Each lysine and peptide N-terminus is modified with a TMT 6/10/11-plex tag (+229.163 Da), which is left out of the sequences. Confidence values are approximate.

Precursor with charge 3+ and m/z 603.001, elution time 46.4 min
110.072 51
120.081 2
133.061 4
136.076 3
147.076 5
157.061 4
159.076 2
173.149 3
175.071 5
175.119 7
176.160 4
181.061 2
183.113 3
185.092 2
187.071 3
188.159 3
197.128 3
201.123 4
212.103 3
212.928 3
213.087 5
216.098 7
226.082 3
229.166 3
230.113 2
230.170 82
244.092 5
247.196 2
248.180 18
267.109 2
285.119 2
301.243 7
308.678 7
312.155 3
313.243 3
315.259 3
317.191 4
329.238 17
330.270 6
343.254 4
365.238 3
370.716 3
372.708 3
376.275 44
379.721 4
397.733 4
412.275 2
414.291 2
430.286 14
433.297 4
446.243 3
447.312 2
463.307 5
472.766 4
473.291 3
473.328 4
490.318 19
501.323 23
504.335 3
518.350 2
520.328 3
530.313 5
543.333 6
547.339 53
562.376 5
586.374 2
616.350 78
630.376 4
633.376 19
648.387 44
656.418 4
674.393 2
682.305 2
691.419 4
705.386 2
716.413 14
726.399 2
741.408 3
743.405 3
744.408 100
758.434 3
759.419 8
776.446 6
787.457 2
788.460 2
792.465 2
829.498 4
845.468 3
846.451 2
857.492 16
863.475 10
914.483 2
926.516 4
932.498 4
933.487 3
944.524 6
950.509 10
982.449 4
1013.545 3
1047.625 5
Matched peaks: y1 376.28; y2 490.32; y3 547.34; y4 648.39; y5 776.45; y6 863.48; y7 950.51; b1 329.24; b2 430.29; b3 501.32; b4 616.35; b5 744.41; b6 857.49; b7 944.52; y2-NH3 473.29; y3-NH3 530.31; y4-H2O 630.38; y5-H2O 758.43; y5-NH3 759.42; y5-H2O++ 379.72; y6-H2O 845.47; y6-NH3 846.45; y7-H2O 932.50; y7-NH3 933.49; b2-H2O 412.28; b5-H2O 726.40; b7-H2O 926.52; b8-H2O 1013.55; a1 301.24; a3 473.33; a5 716.41; a6 829.50; int. SS-CO 147.08; int. SS-H2O 157.06; int. TG 159.08; int. SS 175.07; int. IS-H2O 183.11; int. AD 187.07; int. IS 201.12; int. QT-H2O 212.10; int. SQ 216.10; int. QT 230.11; int. DQ 244.09; cleaved tag 230.17
Sequence: VTADQISSQTGNK
Conf.: confident
PTMs: only the fixed ones
Formula: C70[13C]8H133N19[15N]2O27
Matched intensity: 71%
Cleavages seen: 12 of 12
Protein match: 2,4-dienoyl-CoA reductase [(3E)-enoyl-CoA-producing], mitochondrial (DECR1, F6YPT0)
Organism: Equus caballus
Residues the ladder does not order: none

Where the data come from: Species sampled: Equus caballus. Proteolysis was carried out with trypsin. Spectra from Q Exactive HF.